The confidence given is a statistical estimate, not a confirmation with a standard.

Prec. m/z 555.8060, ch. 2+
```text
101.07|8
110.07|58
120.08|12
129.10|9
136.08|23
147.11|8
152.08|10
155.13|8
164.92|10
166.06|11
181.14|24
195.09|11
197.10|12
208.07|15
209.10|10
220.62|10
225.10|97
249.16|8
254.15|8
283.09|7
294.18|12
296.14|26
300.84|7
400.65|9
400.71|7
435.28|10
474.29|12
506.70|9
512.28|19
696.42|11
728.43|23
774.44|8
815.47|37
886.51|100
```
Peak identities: 886.51 y8; 225.10 b2; 110.07 immonium H; 815.47 y7; 296.14 b3; 181.14 y1; 136.08 immonium Y; 728.43 y6; 512.28 y9^2+; 197.10 a2; 209.10 HA internal
Sequence: SHASGTYLIR[+6.0201] (firm)
Modified residues: a heavy SILAC label on R10
Bond coverage: 5 of 9
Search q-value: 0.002
From protein: Guanine nucleotide exchange factor VAV2 (VAV2, P52735)
Position in protein: 689-698
Protein's organism: Homo sapiens
Neutral mass: 1109.597 Da
Order not fixed by the main ion series: G5-I9

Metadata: The sample analysed here came from Homo sapiens. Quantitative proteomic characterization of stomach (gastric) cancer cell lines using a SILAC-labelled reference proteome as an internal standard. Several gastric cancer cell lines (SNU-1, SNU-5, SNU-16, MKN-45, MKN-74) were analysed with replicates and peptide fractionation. Conditions of this sample: strain: SNU-16; material: cells; health: stomach cancer; fraction: fraction 6. Digested with trypsin. Mass spectrometer Q Exactive, fragmentation HCD.